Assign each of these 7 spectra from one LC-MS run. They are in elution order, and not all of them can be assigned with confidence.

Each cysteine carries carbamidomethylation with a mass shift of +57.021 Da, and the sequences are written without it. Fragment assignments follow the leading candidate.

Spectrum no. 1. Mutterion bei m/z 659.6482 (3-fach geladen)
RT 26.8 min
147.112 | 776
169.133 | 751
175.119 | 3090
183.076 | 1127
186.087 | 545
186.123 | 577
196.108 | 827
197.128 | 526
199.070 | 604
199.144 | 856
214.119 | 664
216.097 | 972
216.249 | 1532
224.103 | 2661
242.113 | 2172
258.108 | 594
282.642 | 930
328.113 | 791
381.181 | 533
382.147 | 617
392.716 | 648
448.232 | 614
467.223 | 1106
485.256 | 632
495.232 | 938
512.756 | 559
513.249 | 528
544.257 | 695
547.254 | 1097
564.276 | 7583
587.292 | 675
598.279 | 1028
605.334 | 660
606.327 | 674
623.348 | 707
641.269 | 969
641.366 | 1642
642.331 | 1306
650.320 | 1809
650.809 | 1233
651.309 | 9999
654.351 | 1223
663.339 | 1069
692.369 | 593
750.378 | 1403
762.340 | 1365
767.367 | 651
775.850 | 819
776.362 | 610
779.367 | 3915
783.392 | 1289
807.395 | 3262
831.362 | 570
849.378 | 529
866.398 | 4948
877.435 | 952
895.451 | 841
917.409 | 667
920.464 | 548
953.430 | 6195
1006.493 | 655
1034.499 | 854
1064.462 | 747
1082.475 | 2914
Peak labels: 175.119 = y1, 467.223 = y3, 564.276 = y4, 282.642 = y4++, 651.309 = y5, 779.367 = y6, 866.398 = y7, 953.430 = y8, 1082.475 = y9, 775.850 = y14++, 242.113 = b2, 214.119 = b4++, 623.348 = b6, 448.232 = b9++, 512.756 = b10++, 547.254 = y4-NH3, 762.340 = y6-NH3, 381.181 = y6-H2O++, 849.378 = y7-NH3, 1064.462 = y9-H2O, 224.103 = b2-H2O, 605.334 = b6-H2O, 606.327 = b6-NH3, 692.369 = b7-H2O, 750.378 = b8-NH3, 1006.493 = b10-H2O, 169.133 = int(PV-CO), 186.087 = int(QG), 186.123 = int(GK), 197.128 = int(PV), 216.097 = int(SQ), 258.108 = int(QE), 598.279 = int(PVSGQE)
Sequences that fit:
- (+42.01)-AQGKPVSGQESSQSPYER - 0.85
Mods: acetylation on the N-terminus | Calculated mass: 1975.9235 Da | From protein: Protein transport protein Sec31A (Sec31a, Q3UPL0)

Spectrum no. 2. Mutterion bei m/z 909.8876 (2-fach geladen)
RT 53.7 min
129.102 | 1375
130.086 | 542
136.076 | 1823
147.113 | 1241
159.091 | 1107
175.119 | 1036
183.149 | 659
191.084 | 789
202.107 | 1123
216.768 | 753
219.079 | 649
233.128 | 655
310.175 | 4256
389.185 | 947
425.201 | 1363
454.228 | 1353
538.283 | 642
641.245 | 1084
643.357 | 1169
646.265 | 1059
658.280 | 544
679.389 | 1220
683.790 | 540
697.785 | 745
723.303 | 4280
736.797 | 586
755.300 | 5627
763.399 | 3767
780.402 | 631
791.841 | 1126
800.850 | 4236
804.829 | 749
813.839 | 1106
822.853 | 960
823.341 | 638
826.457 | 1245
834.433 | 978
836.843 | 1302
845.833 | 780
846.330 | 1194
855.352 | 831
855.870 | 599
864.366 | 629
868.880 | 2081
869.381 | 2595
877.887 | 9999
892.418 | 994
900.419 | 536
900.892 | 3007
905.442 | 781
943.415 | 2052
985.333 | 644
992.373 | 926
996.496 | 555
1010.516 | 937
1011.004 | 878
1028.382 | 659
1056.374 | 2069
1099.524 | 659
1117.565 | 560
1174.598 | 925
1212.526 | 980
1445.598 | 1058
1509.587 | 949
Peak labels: 147.113 = y1, 310.175 = y2, 425.201 = y3, 538.283 = y4, 763.399 = y7, 834.433 = y8, 1212.526 = y12, 800.850 = y15++, 219.079 = b2, 985.333 = b9, 1056.374 = b10, 1509.587 = b15, 129.102 = y1-H2O, 130.086 = y1-NH3, 791.841 = y15-H2O++, 646.265 = b6-H2O, 992.373 = b10-CH4SO, 1445.598 = b15-CH4SO, 191.084 = a2, 1028.382 = a10, 877.887 = prec-CH4SO++, 900.892 = prec-H2O++, 454.228 = int(PGALD), 136.076 = immonium Y
Sequences that fit:
- M(+15.99)APYQGPDAAPGALDYK with a calcium ion in place of two protons (+37.947 Da) (unlocalised) - 0.90
From protein: Alpha-actinin-4 (Actn4, P57780)

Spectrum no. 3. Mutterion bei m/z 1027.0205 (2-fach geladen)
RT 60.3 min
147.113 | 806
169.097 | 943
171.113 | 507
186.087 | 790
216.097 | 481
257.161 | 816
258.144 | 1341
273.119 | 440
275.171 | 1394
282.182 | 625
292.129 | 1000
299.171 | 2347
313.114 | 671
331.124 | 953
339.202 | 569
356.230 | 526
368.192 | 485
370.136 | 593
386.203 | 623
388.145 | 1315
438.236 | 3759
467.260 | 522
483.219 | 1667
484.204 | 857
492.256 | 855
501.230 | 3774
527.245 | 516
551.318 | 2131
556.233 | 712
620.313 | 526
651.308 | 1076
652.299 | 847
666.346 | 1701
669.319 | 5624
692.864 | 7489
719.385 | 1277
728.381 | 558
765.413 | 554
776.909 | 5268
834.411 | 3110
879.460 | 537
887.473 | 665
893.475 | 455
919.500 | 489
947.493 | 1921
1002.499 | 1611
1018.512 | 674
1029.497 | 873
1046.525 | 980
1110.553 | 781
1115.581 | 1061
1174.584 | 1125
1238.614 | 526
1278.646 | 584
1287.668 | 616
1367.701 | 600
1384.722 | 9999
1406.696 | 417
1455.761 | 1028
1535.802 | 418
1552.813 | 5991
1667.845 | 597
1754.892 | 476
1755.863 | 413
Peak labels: 147.113 = y1, 275.171 = y2, 438.236 = y3, 551.318 = y4, 666.346 = y5, 765.413 = y6, 893.475 = y7, 1046.525 = y8, 1174.584 = y9, 1287.668 = y10, 1384.722 = y11, 692.864 = y11++, 1455.761 = y12, 728.381 = y12++, 1552.813 = y13, 776.909 = y13++, 1667.845 = y14, 171.113 = b2, 299.171 = b3, 386.203 = b4, 501.230 = b5, 669.319 = b7, 879.460 = b9, 257.161 = y2-H2O, 258.144 = y2-NH3, 1029.497 = y8-NH3, 1367.701 = y11-NH3, 719.385 = y12-H2O++, 368.192 = b4-H2O, 483.219 = b5-H2O, 484.204 = b5-NH3, 651.308 = b7-H2O, 652.299 = b7-NH3, 1018.512 = prec-NH3++, 169.097 = int(PA), 186.087 = int(GQ), 216.097 = int(QS), 273.119 = int(GQS), 282.182 = int(APL), 292.129 = int(YQ), 313.114 = int(QSD-H2O), 331.124 = int(QSD), 339.202 = int(PLQ), 388.145 = int(GQSD), 492.256 = int(PLQH(+15.99)), 620.313 = int(PLQH(+15.99)Q)
Sequences that fit:
- LGQSDPAPLQH(+15.99)QVDIYQK - 0.90
Mods: oxidation on H11 | Calculated mass: 2052.0276 Da

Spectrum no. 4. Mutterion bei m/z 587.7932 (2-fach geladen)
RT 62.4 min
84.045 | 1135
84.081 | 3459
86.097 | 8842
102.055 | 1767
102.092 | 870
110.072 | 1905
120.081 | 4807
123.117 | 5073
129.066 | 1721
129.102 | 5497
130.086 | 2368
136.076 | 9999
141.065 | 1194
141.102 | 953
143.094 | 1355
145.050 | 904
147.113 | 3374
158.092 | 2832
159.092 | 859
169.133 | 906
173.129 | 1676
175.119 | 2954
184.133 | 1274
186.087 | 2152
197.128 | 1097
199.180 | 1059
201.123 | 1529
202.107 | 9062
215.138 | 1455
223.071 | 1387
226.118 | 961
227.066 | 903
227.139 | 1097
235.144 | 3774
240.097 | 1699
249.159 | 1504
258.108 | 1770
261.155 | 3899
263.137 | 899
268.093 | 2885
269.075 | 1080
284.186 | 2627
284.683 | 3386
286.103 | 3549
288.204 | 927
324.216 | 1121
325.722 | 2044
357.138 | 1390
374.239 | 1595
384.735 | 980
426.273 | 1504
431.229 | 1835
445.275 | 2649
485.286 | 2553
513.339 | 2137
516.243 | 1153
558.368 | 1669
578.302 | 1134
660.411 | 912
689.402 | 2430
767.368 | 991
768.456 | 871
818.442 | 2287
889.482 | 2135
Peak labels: 147.113 = y1, 261.155 = y2, 374.239 = y3, 445.275 = y4, 689.402 = y6, 818.442 = y7, 889.482 = y8, 286.103 = b2, 357.138 = b3, 129.102 = y1-H2O, 130.086 = y1-NH3, 268.093 = b2-H2O, 269.075 = b2-NH3, 129.066 = a1, 258.108 = a2, 84.045 = immonium E-H2O, 84.081 = immonium K-NH3, 86.097 = immonium L/I, 102.055 = immonium E
Sequences that fit:
- (+42.01)-NEAEMLAINK - 0.75

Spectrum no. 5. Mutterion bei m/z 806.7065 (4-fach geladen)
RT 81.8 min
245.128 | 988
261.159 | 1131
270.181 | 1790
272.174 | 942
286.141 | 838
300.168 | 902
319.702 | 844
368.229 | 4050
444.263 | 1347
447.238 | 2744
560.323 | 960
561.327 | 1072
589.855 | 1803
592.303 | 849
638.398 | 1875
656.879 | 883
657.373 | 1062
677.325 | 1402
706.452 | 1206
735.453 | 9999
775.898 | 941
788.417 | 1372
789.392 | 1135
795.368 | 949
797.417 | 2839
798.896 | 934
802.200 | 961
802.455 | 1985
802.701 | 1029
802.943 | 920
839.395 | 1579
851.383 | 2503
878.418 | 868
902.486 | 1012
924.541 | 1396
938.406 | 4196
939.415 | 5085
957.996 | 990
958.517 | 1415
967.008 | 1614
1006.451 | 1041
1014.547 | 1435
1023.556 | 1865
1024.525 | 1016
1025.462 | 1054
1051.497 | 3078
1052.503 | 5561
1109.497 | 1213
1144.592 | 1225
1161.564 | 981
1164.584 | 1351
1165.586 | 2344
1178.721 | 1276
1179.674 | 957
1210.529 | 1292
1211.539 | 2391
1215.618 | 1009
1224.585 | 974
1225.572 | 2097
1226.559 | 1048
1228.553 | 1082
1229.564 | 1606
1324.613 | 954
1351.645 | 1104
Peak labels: nothing assigned
Sequences that fit: not identified

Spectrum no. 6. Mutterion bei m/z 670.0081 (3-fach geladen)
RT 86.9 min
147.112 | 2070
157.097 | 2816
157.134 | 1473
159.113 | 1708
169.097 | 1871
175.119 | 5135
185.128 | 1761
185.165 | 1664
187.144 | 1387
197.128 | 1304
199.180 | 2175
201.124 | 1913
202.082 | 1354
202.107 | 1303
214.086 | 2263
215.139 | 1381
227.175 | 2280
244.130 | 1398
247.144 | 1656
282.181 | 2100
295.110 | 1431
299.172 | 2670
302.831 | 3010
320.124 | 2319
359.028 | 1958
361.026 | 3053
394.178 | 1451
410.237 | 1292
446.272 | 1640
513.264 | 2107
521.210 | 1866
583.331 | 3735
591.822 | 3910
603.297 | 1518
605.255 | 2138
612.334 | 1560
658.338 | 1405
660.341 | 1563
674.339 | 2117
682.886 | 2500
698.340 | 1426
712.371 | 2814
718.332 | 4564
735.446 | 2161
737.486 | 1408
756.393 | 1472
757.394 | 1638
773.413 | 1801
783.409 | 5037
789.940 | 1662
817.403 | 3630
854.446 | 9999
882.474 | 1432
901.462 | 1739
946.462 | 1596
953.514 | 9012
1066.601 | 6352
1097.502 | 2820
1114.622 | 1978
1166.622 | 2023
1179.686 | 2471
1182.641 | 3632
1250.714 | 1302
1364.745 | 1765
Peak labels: 175.119 = y1, 603.297 = y4, 674.339 = y5, 773.413 = y6, 901.462 = y7, 1182.641 = y10, 591.822 = y10++, 320.124 = b3
Sequences that fit:
- GDFM(+15.99)FVIPALQVAH(+15.99)FQR - 0.40

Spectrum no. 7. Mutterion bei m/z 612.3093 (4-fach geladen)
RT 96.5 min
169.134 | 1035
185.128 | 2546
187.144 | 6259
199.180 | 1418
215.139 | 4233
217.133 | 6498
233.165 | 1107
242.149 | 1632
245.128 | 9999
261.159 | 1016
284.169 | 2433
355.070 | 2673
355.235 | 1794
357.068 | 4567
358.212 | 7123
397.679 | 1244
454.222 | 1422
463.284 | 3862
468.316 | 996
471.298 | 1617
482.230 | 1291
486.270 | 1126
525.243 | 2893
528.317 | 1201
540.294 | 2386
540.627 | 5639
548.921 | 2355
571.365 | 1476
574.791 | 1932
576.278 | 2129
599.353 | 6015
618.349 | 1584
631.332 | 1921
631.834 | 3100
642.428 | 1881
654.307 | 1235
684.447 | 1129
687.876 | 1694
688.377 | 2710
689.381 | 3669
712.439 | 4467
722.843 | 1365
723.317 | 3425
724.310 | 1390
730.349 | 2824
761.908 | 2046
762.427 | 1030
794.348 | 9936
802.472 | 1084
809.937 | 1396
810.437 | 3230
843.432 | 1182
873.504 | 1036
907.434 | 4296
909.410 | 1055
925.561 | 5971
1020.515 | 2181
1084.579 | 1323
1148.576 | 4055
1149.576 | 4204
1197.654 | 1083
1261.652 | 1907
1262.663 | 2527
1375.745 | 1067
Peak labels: 618.349 = y6, 689.381 = y7, 802.472 = y8, 873.504 = y9, 722.843 = b14++, 810.437 = y17-H2O++
Sequences that fit:
- DDQVTVIGAGVTLHEALAAAESLK, carrying a calcium ion in place of two protons (+37.947 Da) at an undetermined site - 0.40

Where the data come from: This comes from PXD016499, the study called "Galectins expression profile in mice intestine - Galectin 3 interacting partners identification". Sample from Mus musculus. The study asks whether glycolipid- and galectin-driven (GL-Lect) endocytosis operates in mouse intestinal enterocytes. Galectins in jejunum enterocyte lysates were enriched with lactose beads and identified by MS. His-tagged galectin-3 bound to jejunum (versus PBS alone) was pulled down with Ni-NTA to identify its binding partners. Sample conditions: strain: C57BL/6; material: jejunum enterocytes. The peptides result from digestion with trypsin. Fragmentation method: HCD.